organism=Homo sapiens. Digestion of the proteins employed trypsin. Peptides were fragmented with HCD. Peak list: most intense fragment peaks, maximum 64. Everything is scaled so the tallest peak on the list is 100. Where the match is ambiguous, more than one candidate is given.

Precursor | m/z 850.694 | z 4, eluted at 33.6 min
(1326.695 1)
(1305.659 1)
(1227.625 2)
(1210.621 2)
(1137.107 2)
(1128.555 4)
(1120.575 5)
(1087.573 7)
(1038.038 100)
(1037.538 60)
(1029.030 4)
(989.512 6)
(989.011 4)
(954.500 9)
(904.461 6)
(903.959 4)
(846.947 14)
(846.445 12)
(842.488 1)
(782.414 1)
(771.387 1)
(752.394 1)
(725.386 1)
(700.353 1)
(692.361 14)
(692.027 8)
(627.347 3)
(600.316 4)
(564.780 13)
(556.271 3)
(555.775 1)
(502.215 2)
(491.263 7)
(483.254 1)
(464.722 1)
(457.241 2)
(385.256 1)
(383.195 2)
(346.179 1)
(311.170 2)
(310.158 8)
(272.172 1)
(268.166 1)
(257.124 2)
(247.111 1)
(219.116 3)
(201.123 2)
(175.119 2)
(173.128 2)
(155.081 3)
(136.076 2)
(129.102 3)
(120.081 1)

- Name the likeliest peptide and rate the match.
  VTQQGLK(bio)M(ox)VVPGLDGAQIPRDPSQQELPR
ID confidence: 0.90

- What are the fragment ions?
  155.081: int(PG); 173.128: a2+; 175.119: y1+; 201.123: b2+; 219.116: int(M(ox)V-CO); 247.111: int(M(ox)V); 257.124: int(QQ); 268.166: int(PGL); 272.172: y2+; 311.170: b3-H2O+; 346.179: int(M(ox)VV); 383.195: int(PGLD); 385.256: y3+; 457.241: b4+; 491.263: b7++; 502.215: int(K(bio)M(ox)); 555.775: b8-H2O++; 556.271: b8-NH3++; 564.780: b8++; 627.347: b6+; 692.027: y19+++; 692.361: y19+++ isotope; 700.353: int(K(bio)M(ox)VV); 782.414: y13++; 846.445: y15++; 846.947: y15++ isotope; 903.959: y16++; 904.461: y16++ isotope; 954.500: y8+; 989.011: y18++; 989.512: y18++ isotope; 1029.030: y19-NH3++; 1037.538: y19++; 1038.038: y19++ isotope; 1128.555: b8+; 1227.625: b9+; 1305.659: y11-NH3+; 1326.695: b10+

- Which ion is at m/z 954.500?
  Peak at m/z 954.500, assigned y8+: the last 8 residues (PSQQELPR), charge 1+.

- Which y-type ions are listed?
  y1, y2, y3, y8, y13, y15, y16, y18 and y19.

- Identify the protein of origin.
  Fatty acid synthase (FASN, P49327), residues 1152 to 1180.